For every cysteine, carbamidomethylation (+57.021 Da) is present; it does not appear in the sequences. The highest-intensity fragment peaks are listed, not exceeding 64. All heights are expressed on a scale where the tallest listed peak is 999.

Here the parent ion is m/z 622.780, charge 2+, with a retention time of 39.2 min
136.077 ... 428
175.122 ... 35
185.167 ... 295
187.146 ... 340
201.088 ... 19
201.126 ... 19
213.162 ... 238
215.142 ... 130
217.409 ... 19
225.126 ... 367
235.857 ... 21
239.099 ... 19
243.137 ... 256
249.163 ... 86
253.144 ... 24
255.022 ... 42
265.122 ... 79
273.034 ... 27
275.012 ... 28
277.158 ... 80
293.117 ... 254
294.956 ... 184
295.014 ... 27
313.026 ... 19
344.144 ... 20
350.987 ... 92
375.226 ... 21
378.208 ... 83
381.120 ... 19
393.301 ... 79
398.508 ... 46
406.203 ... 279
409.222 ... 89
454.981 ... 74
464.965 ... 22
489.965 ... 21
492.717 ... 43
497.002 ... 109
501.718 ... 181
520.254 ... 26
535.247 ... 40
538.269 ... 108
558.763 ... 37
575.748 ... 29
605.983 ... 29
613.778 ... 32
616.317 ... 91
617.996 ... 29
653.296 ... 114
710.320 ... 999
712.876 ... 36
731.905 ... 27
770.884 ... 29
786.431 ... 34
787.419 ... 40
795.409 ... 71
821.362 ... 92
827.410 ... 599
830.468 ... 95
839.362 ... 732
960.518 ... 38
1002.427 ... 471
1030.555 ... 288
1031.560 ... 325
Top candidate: [Acetyl]-SIYEGDESFR
Confidence in the match: confident, 99%
Monoisotopic mass: 1243.5357 Da
Explained intensity: 57%
Backbone bonds with an ion: 7 of 9
Source protein: RWD domain-containing protein 4 (RWDD4, Q6NW29)
Protein's organism: Homo sapiens
Ions assigned: y6 at 710.32, y7 at 839.36, y8 at 1002.43, Y immonium at 136.08, b2-H2O at 225.13, b3 at 406.20, b2 at 243.14, internal-YE at 293.12, y8++ at 501.72, a2 at 215.14, y5 at 653.30, y4 at 538.27, y3 at 409.22, internal-IY-CO at 249.16, a3 at 378.21, internal-IY at 277.16, internal-YE-CO at 265.12, y8-H2O++ at 492.72, b4 at 535.25, y1 at 175.12, precursor-H2O++ at 613.78, y4-H2O at 520.25

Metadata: The sample derives from Homo sapiens. The protease here was trypsin. The experiment used HCD for fragmentation.